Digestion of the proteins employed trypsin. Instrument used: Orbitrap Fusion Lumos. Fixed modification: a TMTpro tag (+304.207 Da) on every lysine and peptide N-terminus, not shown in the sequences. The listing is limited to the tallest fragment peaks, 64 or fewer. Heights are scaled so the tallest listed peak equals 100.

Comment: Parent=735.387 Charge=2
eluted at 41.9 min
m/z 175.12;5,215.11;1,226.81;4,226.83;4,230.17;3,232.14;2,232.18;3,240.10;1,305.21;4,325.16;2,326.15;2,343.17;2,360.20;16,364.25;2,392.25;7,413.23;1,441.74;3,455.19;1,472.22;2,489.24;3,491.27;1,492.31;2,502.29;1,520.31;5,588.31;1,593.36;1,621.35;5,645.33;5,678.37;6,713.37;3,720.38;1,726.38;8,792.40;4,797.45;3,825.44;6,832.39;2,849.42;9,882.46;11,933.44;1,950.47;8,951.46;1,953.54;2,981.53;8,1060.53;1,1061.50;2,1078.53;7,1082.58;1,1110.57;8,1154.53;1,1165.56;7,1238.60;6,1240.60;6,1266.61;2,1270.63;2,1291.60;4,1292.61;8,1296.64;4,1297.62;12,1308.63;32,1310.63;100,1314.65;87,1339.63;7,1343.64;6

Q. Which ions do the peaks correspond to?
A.
y1 +R: 175.12
y2 +G: 232.14
y3 +Q: 360.20
y4 +E: 489.24
y5 +V: 588.31
y6 +G: 645.33
y7 +F: 792.40
y8 +G: 849.42
y9 +T: 950.47
y10 +Q: 1078.53
b1 +S: 392.25
b2 +Q: 520.31
b3 +T: 621.35
b4 +G: 678.37
b5 +F: 825.44
b6 +G: 882.46
b7 +V: 981.53
b8 +E: 1110.57
y2-NH3: 215.11
y3-NH3: 343.17
y4-NH3: 472.22
y8-NH3: 832.39
y9-NH3: 933.44
y10-H2O: 1060.53
y10-NH3: 1061.50
b2-H2O: 502.29
a1: 364.25
a2: 492.31
a3: 593.36
a5: 797.45
a7: 953.54
a8: 1082.58
precursor-H2O(2+): 726.38
tag ion: 305.21

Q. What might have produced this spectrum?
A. SQTGFGVEQGR
Probability: 99%